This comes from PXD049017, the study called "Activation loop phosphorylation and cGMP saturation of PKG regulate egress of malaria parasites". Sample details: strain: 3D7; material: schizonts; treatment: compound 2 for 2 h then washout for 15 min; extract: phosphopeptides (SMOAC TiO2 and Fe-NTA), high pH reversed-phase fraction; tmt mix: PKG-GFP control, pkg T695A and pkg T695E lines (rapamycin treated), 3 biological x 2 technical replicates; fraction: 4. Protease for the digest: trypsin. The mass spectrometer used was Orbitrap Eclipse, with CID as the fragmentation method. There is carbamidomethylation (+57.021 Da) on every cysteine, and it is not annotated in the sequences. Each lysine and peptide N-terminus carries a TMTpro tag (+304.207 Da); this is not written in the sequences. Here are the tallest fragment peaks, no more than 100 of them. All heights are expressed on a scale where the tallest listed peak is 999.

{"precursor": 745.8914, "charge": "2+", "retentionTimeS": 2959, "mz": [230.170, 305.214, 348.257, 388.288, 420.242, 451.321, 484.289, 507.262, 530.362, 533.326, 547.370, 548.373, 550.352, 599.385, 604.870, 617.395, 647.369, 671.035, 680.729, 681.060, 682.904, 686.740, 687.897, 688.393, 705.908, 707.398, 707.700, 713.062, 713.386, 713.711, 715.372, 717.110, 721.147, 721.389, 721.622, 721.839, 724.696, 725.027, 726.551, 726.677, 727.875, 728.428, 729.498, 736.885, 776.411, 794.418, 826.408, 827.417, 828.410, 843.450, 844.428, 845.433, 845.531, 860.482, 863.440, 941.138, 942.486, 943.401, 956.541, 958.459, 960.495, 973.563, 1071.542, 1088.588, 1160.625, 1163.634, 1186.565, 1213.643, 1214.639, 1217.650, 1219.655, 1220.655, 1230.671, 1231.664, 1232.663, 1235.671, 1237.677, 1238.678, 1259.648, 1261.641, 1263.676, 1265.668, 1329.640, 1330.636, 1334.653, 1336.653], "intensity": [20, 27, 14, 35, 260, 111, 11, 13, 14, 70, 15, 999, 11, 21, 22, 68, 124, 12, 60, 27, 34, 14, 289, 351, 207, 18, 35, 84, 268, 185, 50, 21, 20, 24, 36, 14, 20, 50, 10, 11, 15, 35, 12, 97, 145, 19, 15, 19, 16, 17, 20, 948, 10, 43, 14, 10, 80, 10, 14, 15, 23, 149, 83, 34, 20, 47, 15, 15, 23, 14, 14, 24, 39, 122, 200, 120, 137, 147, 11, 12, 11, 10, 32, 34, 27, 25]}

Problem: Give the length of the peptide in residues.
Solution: 7 amino acid residues.

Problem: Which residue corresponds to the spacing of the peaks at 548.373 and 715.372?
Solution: Peak-to-peak difference 166.999; matches serine (S) with phosphorylation, residue mass 166.998.

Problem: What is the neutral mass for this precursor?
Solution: It is 1489.768 Da, since (m/z − 1.00728) × 2 gives that value.

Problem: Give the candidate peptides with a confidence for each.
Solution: DLNES(+79.97)PK (prob. 99%)

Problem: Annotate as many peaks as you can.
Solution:
y1+: 451.32
y2+: 548.37
y3+: 715.37
y5+: 958.46
y6+: 1071.54
b1+: 420.24
b2+: 533.33
b3+: 647.37
b4+: 776.41
y2-H2O+: 530.36
y3-H3PO4+: 617.40
y4-H2O+: 826.41
y5-H3PO4+: 860.48
y6-H3PO4+: 973.56
b5-H3PO4+: 845.43
b6-H3PO4+: 942.49
p-H2O++: 736.89
cleaved tag: 305.21

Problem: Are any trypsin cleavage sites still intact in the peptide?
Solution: No missed cleavages.